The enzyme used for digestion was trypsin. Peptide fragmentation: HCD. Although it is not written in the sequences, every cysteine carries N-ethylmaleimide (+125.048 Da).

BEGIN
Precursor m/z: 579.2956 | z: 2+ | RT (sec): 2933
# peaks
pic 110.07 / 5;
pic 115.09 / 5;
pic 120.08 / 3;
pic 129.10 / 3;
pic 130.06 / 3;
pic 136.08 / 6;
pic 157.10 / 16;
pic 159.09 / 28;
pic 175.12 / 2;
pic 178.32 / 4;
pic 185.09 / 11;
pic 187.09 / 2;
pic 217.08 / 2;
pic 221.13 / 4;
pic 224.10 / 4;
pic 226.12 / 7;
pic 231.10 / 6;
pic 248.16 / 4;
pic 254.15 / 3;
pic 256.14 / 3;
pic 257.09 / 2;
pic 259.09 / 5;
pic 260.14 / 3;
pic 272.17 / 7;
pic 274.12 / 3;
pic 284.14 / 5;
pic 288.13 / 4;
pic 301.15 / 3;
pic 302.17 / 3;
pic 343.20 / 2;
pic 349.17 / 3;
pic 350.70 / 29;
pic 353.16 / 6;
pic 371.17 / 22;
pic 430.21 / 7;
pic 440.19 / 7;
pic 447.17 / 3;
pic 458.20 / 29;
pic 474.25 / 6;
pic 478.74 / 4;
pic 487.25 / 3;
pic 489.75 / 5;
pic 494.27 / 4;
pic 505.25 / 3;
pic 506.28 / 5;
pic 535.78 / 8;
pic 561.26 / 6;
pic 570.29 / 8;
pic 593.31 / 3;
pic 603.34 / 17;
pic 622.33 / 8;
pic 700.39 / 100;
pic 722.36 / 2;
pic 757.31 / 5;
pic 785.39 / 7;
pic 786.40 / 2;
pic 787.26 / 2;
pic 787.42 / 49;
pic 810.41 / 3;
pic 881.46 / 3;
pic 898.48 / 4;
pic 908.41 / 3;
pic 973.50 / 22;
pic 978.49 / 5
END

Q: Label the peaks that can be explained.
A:
175.12	y1
272.17	y2
506.28	y4
603.34	y5
302.17	y5^2+
700.39	y6
350.70	y6^2+
787.42	y7
973.50	y8
487.25	y8^2+
535.78	y9^2+
185.09	b2
371.17	b3
458.20	b4
478.74	y8-NH3^2+
353.16	b3-H2O
440.19	b4-H2O
157.10	a2
430.21	a4
570.29	precursor-H2O^2+
256.14	int PW-CO
274.12	int WS
284.14	int PW
110.07	imm H
159.09	imm W

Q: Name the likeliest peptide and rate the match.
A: SPWSPPPHPR
How sure: 99%

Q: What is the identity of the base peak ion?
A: The peak at m/z 700.39 belongs to y6, i.e. the last 6 residues (PPPHPR), charge 1+.

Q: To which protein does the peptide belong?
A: RHTO0S14e04632g1_1 (RHTO0S_14e04632g, A0A061BKI0, Rhodotorula toruloides), residues 327 to 336 (shared; other genes: 3).

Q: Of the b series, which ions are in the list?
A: b2, b3 and b4.